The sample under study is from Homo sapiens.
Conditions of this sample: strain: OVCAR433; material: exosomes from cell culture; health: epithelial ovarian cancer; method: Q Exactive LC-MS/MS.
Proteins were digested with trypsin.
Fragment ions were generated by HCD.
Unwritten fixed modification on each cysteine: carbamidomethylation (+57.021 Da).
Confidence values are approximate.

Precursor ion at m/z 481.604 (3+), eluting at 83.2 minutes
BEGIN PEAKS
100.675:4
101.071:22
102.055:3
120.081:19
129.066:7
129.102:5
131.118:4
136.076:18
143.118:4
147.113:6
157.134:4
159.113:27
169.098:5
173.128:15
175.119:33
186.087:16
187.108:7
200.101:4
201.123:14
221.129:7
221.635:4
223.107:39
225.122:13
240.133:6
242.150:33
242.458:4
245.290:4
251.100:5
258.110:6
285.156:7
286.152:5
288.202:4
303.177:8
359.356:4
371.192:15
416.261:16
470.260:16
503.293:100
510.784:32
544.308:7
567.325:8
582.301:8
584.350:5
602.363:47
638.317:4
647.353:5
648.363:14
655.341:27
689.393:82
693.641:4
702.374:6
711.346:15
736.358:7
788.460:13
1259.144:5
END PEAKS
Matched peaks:
* 175.119 = y1 +R
* 303.177 = y2 +Q
* 416.261 = y3 +L
* 503.293 = y4 +S
* 602.363 = y5 +V
* 689.393 = y6 +S
* 788.460 = y7 +V
* 242.150 = b2 +LQ
* 371.192 = b3 +E
* 470.260 = b4 +V
* 655.341 = b6 +GQ
* 286.152 = y2-NH3
* 584.350 = y5-H2O
* 225.122 = b2-NH3
* 638.317 = b6-NH3
* 159.113 = VS-CO internal
* 169.098 = VS-H2O internal
* 173.128 = SL-CO internal
* 186.087 = GQ internal
* 187.108 = VS internal
* 201.123 = SL internal
* 258.110 = QE internal
* 285.156 = VGQ internal
* 101.071 = imm(Q)
* 102.055 = imm(E)
Assignment: LQEVGQVSVSLQR
ID confidence: 99%
Competing matches: nothing close
Mods: none
Source protein: Integrin alpha-V (ITGAV, P06756)
Measured neutral mass: 1441.790 Da
Order not shown by the fragments: L1-Q2, G5-Q6